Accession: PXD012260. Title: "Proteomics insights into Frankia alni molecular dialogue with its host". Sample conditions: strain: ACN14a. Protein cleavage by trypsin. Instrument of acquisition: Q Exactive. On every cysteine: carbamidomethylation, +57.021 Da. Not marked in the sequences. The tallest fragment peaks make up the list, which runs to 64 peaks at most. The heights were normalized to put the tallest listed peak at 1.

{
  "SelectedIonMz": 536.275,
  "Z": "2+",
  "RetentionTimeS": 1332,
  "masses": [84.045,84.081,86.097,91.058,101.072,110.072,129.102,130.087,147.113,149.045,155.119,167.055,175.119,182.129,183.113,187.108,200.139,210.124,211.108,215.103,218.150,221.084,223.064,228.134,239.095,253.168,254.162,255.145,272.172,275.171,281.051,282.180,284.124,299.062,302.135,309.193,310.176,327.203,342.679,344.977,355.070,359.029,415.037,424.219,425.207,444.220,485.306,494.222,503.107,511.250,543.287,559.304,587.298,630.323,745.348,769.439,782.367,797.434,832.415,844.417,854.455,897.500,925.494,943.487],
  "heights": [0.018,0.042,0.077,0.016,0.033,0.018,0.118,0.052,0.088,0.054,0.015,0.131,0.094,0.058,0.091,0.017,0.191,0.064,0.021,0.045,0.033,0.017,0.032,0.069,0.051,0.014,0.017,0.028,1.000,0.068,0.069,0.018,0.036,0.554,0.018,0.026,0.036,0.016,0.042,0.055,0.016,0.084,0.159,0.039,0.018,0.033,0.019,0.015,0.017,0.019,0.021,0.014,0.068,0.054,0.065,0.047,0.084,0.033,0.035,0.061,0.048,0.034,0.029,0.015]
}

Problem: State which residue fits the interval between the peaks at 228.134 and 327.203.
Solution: They sit 99.069 apart, and that matches valine (V) (residue mass 99.068).

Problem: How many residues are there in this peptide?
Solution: Number of residues: 10.

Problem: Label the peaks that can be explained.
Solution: y1 +R at 175.119 | y2 +P at 272.172 | y4 +GD at 444.220 | y5 +V at 543.287 | y6 +S at 630.323 | y7 +D at 745.348 | y8 +V at 844.417 | y9 +V at 943.487 | b2 +QV at 228.134 | b3 +V at 327.203 | y2-H2O at 254.162 | y2-NH3 at 255.145 | b2-H2O at 210.124 | b2-NH3 at 211.108 | b3-H2O at 309.193 | b3-NH3 at 310.176 | b4-H2O at 424.219 | b4-NH3 at 425.207 | b5-H2O at 511.250 | b8-H2O at 782.367 | a1 at 101.072 | a2 at 200.139 | internal-SV at 187.108 | internal-VD at 215.103 | internal-VDS-H2O at 284.124 | internal-VDS at 302.135 | immonium Q-NH3 at 84.045

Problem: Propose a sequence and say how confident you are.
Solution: QVVDSVGDPR - near certain
Likely also present: LREGMPIGAK [z=2] - y1 at 147.113 | y2 at 218.150 | y3 at 275.171 | y5 at 485.306 | b5 at 587.298 | b7 at 797.434 | b8 at 854.455 | b9 at 925.494